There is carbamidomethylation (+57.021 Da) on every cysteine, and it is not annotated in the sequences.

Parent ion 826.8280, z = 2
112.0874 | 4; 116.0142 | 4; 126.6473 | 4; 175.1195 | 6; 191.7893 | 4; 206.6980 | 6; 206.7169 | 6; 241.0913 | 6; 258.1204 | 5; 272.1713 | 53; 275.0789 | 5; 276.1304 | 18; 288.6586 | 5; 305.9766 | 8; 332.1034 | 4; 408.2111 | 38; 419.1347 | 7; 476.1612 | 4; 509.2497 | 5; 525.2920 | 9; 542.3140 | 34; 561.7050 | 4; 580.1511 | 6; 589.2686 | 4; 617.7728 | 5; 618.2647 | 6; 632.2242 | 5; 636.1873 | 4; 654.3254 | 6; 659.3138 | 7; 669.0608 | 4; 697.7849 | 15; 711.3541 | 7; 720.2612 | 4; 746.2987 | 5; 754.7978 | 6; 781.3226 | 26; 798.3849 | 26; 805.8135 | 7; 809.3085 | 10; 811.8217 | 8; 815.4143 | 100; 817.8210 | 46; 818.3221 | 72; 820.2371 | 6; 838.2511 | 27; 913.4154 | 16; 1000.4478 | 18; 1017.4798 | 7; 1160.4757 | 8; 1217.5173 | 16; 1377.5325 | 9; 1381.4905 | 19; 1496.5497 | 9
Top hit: GSNCGCSDSGENRPR
ID confidence: 99%
Molecular formula: C59H97N25O27S2 | Monoisotopic mass: 1651.6427 Da | Precursor mass error: -0.8 ppm | Explained intensity: 78% | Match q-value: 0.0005 | Species: Clostridioides difficile | Order not shown by the fragments: G1-S2, S7-D8, S9-E11, N12-R13
Peak annotations: 815.41 = y(7) | 818.32 = p-NH3++ | 272.17 = y(2) | 817.82 = p-H2O++ | 408.21 = y(7)++ | 542.31 = y(4) | 838.25 = b(8) | 798.38 = y(7)-NH3 | 1381.49 = b(13) | 1000.45 = y(9)-NH3 | 913.42 = y(8)-NH3 | 1217.52 = y(11)-NH3 | 697.78 = y(12)++ | 1377.53 = y(12)-NH3 | 525.29 = y(4)-NH3 | 1160.48 = y(10)-NH3 | 1017.48 = y(9) | 711.35 = y(6)-NH3 | 419.13 = b(4) | 241.09 = b(3)-H2O | 754.80 = y(13)++ | 175.12 = y(1) | 654.33 = y(5)-NH3 | 820.24 = b(8)-H2O | 617.77 = y(11)++ | 746.30 = y(13)-NH3++ | 112.09 = imm R-NH3 | 476.16 = b(5) | 332.10 = internal NCG | 636.19 = b(6)

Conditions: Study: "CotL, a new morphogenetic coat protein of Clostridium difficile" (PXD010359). The sample comes from Clostridioides difficile 630. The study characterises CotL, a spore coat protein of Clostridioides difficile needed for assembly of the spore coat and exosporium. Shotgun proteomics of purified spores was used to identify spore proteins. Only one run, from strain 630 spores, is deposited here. Spore protein pellets in 8 M urea/100 mM NH4HCO3, sonicated, reduced (TCEP), alkylated (iodoacetamide), digested with Lys-C then trypsin, C18 desalted; nLC-1000 coupled to Q Exactive HF, DDA. Sample details: strain: 630; material: spores; extract: total spore proteins, urea 8 M. Enzymatic digestion was performed using trypsin. Which instrument and fragmentation? Q Exactive HF and HCD.